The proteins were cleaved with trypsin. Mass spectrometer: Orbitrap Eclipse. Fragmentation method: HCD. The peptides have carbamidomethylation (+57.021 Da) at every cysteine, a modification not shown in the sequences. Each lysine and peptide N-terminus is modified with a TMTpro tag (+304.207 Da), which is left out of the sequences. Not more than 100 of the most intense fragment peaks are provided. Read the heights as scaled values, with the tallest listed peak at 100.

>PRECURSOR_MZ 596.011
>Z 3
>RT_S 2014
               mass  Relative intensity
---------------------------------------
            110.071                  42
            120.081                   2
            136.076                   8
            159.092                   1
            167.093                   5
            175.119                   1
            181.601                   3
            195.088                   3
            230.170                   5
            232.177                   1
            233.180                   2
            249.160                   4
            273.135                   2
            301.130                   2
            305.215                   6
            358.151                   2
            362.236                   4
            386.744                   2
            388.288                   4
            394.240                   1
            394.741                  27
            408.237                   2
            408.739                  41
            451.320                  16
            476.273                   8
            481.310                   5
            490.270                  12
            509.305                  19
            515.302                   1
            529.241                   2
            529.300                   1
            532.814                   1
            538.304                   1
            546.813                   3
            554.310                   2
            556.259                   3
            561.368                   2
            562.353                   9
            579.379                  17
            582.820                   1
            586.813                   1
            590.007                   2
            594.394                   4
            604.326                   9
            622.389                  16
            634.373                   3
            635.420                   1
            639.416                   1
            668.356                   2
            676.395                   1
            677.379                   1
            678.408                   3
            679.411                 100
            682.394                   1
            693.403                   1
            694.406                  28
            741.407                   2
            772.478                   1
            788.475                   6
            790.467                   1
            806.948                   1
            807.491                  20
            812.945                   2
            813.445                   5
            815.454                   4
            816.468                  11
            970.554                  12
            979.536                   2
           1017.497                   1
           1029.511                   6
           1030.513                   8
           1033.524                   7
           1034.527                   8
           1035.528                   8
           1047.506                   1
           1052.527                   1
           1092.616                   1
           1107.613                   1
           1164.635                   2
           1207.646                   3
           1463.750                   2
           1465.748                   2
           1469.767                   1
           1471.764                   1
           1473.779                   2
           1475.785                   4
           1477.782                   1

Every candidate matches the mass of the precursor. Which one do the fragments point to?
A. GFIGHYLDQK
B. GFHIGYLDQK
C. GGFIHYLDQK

(A)
Matching b and y ions: 22 for A, 16 for B and 18 for C.

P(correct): 99%
What each peak is: imm(H) (110.071), imm(F) (120.081), imm(Y) (136.076), internal GH-CO (167.093), internal GH (195.088), internal HY-CO (273.135), internal HY (301.130), cleaved tag (305.215), internal GHY (358.151), b1 (362.236), b5++ (408.739), y1 (451.320), a2 (481.310), b6++ (490.270), b2 (509.305), internal HYLD (529.241), b7++ (546.813), y6++ (554.310), y2-H2O (561.368), y2-NH3 (562.353), y2 (579.379), y7++ (582.820), prec-H2O+++ (590.007), a3 (594.394), b8++ (604.326), b3 (622.389), b9++ (668.356), y3-H2O (676.395), y3-NH3 (677.379), b4 (679.411), y3 (694.406), a5 (788.475), y4-NH3 (790.467), y4 (807.491), b5 (816.468), y5 (970.554), b6 (979.536), b7 (1092.616), y6 (1107.613), y7 (1164.635), b8 (1207.646)